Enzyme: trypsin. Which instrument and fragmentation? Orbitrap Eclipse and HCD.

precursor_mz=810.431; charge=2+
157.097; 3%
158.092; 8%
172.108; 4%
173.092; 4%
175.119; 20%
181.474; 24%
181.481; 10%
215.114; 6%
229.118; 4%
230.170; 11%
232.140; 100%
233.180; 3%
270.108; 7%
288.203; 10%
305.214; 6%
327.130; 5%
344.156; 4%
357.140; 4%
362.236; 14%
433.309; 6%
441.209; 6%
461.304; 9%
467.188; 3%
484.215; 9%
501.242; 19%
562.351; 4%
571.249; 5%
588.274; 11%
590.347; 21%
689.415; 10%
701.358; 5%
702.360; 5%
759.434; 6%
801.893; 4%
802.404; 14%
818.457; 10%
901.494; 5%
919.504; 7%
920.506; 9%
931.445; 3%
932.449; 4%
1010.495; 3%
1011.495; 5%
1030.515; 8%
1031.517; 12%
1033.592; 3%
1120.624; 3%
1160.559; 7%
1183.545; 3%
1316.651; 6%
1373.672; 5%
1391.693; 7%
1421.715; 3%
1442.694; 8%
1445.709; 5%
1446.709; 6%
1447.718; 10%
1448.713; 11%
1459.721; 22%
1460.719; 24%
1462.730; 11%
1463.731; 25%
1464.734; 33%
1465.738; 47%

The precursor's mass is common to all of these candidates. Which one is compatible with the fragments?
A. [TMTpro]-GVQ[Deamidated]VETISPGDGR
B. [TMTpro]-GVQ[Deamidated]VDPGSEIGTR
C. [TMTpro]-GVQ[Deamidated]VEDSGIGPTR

The answer is A. The counts of b and y ions that match are 14 for A, 8 for B and 9 for C.

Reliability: 99%
Fragment ions:
y1 175.119
y2 232.140
y5 501.242
y6 588.274
y7 701.358
y8 802.404
y9 931.445
y10 1030.515
b1 362.236
b2 461.304
b3 590.347
b4 689.415
b5 818.457
b6 919.504
y1-NH3 158.092
y2-NH3 215.114
y5-NH3 484.215
y6-NH3 571.249
b6-H2O 901.494
a2 433.309
a3 562.351
int(VQ[Deamidated]) 229.118
int(PGD) 270.108
int(PGDG) 327.130
int(SPGD) 357.140
whole tag 305.214